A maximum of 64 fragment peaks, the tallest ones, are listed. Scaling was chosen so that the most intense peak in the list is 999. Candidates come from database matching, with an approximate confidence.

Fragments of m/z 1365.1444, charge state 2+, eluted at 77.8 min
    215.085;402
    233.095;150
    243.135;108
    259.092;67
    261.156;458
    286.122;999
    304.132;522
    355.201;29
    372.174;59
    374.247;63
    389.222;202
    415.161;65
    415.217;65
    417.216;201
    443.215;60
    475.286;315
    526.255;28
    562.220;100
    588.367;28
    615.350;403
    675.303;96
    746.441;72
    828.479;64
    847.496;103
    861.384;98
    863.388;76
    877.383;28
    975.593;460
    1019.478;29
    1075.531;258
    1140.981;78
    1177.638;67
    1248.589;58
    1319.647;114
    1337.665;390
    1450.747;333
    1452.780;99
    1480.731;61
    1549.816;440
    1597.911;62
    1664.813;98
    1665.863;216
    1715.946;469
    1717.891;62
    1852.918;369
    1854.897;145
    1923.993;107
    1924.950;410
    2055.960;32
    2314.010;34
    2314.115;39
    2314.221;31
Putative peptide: MTAIEEMAGMDVLC[Carbamidomethyl]SDKTGTLTLNK (confident, 99%)
Elemental formula: C112H193N29O41S4
Calculated monoisotopic mass: 2728.2792 Da
Precursor mass error: -1.8 ppm
Intensity explained: 67%
Cleavages seen: 16 of 24
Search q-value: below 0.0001
Fragment matches: 286.12 = b3-H2O; 304.13 = b3; 975.59 = y9; 261.16 = y2; 1549.82 = y14; 215.09 = b2-H2O; 1337.67 = y12; 1852.92 = y17; 1450.75 = y13; 475.29 = y4; 389.22 = a4; 417.22 = b4; 233.10 = b2; 1319.65 = y12-H2O; 243.14 = IE internal; 847.50 = y8; 675.30 = b6; 746.44 = y7; 259.09 = EE internal; 1177.64 = y11; 415.22 = TAIE internal; 374.25 = y3; 443.22 = AIEE internal; 372.17 = IEE internal; 1019.48 = y19-NH3(2+); 588.37 = y5; 877.38 = b8

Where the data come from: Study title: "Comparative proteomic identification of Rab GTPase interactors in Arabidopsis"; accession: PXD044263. The biological source of the sample is Arabidopsis thaliana. Experimental condition: strain: Col-0; material: roots; treatment: naphthyl acetic acid; dose: 5 µM; time: 3 days after treatment (17 days growth); medium: 0.3x Murashige and Skoog, 1% sucrose, liquid; extract: anti-GFP co-immunoprecipitation of crosslinked microsomes. Protein cleavage by trypsin. What were the spectra measured on? Q Exactive.